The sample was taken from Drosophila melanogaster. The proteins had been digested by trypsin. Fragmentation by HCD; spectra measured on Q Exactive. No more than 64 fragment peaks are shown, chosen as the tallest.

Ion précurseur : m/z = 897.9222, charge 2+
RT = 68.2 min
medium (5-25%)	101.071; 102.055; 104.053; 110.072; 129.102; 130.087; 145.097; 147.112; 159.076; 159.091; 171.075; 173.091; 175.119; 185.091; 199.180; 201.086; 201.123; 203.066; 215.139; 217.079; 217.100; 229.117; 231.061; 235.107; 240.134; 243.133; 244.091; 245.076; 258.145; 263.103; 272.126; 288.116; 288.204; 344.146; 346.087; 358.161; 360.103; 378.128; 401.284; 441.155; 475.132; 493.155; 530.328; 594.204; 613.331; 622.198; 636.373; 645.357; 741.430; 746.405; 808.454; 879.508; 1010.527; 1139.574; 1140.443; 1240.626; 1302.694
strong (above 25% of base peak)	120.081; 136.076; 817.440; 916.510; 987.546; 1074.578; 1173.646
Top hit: FDDDEVSAVATDEILR 0.99
Chemical formula: C76H119N19O31 | Mass error: -1.2 ppm | Explained intensity: 75% | Bonds covered: 14 of 15 | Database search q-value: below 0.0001 | From protein: Ubiquitin carboxyl-terminal hydrolase (Usp14, Q9VKZ8) | Location: 437-452 | Protein's organism: Drosophila melanogaster | Precursor neutral mass: 1793.830 Da | Stretches of unproven order: F1-D2
Fragment annotation:
1074.578 → y10
817.440 → y7
120.081 → imm(F)
916.510 → y8
1173.646 → y11
987.546 → y9
175.119 → y1
475.132 → internal DDDE
530.328 → y4
245.076 → internal DE
360.103 → internal DDE
493.155 → b4
746.405 → y6
263.103 → b2
231.061 → internal DD
378.128 → b3
622.198 → b5
346.087 → internal DDD
145.097 → internal AT-CO
215.139 → internal EI-CO
235.107 → a2
358.161 → internal DEI
173.091 → internal AT
201.123 → internal EV-CO
243.133 → internal EI
102.055 → imm(E)
344.146 → internal DEV
401.284 → y3
1302.694 → y12
645.357 → y5
258.145 → internal VSA
594.204 → a5
229.117 → internal EV
203.066 → internal DD-CO
240.134 → internal VSA-H2O
159.076 → internal SA
288.204 → y2